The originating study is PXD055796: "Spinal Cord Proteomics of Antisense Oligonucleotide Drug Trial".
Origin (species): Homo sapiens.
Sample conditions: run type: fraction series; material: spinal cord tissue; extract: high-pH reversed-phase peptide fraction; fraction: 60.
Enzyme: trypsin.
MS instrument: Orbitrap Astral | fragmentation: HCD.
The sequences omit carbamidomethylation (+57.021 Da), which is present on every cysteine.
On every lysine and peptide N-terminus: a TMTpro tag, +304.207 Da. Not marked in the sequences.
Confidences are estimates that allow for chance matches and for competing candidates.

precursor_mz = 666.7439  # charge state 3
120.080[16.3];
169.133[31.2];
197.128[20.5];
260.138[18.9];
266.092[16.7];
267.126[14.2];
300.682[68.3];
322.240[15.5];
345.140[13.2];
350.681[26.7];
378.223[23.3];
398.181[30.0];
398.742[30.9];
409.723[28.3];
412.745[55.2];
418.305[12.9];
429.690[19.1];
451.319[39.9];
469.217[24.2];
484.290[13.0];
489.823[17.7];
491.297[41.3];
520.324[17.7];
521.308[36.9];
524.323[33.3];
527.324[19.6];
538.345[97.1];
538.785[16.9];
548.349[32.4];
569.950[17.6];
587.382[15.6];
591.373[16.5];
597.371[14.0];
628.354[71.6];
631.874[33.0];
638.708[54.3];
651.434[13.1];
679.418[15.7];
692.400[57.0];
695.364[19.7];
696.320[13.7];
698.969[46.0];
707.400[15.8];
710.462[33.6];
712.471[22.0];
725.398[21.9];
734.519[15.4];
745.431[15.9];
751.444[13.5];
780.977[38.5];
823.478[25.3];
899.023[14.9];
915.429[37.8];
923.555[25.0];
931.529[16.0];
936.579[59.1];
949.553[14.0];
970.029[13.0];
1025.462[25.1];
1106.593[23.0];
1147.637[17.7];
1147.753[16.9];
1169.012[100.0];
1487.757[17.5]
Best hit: WHPVVPPFGLIK (0.99)
PTMs: only the fixed ones
Formula: C87[13C]14H154N18[15N]4O19
Share of listed intensity explained: 23%
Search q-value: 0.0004
From protein: Chordin (CHRD, Q9H2X0)
Position in protein: 799-810
Organism: Homo sapiens
Measured neutral mass: 1997.210 Da
Ion assignments: 451.319 y1 +K, 734.519 y4 +GLI, 489.823 y6²⁺ +PF, 538.345 y7²⁺ +P, 491.297 b1 +W, 628.354 b2 +H, 725.398 b3 +P, 412.745 b4²⁺ +V, 923.555 b5 +V, 707.400 b3-H2O, 120.080 immonium F